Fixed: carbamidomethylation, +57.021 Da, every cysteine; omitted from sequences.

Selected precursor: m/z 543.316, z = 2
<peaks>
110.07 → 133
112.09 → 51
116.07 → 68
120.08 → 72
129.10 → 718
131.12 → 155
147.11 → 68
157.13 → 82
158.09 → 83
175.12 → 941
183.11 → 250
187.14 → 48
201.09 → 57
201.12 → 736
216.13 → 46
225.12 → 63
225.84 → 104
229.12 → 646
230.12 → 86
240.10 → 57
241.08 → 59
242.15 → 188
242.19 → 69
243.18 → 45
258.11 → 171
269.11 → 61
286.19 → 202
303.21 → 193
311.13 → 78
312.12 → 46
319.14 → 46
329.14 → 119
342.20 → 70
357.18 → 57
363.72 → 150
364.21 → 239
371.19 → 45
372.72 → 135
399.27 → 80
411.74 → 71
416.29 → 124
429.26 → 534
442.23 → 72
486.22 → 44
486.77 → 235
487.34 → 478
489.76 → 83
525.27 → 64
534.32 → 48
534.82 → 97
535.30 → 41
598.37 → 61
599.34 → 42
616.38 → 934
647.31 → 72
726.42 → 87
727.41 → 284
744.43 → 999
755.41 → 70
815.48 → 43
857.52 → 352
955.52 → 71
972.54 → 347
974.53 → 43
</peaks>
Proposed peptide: LDIQEALKR (confidence 0.99)
Formula: C47H84N14O15
Monoisotopic mass: 1084.6241 Da
Intensity explained: 76%
Bond coverage: 8 of 8
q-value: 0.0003
Protein: SWI/SNF-related matrix-associated actin-dependent regulator of chromatin subfamily D member 1 (SMARCD1, Q96GM5)
Position in protein: 166-174
Identified fragments: y6 = 744.43; y1 = 175.12; y5 = 616.38; a2 = 201.12; b2 = 229.12; y7^2+ = 429.26; y4 = 487.34; y7 = 857.52; y8 = 972.54; y6-17 = 727.41; y6-17^2+ = 364.21; y8^2+ = 486.77; y2-17 = 286.19; y2 = 303.21; int. IQ = 242.15; int. QE = 258.11; y6-18^2+ = 363.72; y6^2+ = 372.72; y3 = 416.29; int. QEA = 329.14; y6-18 = 726.42; y1-17 = 158.09; y3-17 = 399.27; int. QEA-18 = 311.13; y8-17 = 955.52; b3 = 342.20; int. LK = 242.19; y5-18 = 598.37; int. QE-18 = 240.10; int. EA = 201.09; int. DIQ = 357.18; immonium R-17 = 112.09; int. IQE = 371.19; int. DIQE = 486.22; y5-17 = 599.34

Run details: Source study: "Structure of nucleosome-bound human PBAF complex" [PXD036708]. The material is from Homo sapiens. The sample: strain: Expi293F; material: purified recombinant PBAF complex bound to acetylated nucleosome; treatment: DSS cross-linking with ADP-BeF3. Digest: trypsin. MS/MS on Q Exactive, fragmentation by HCD.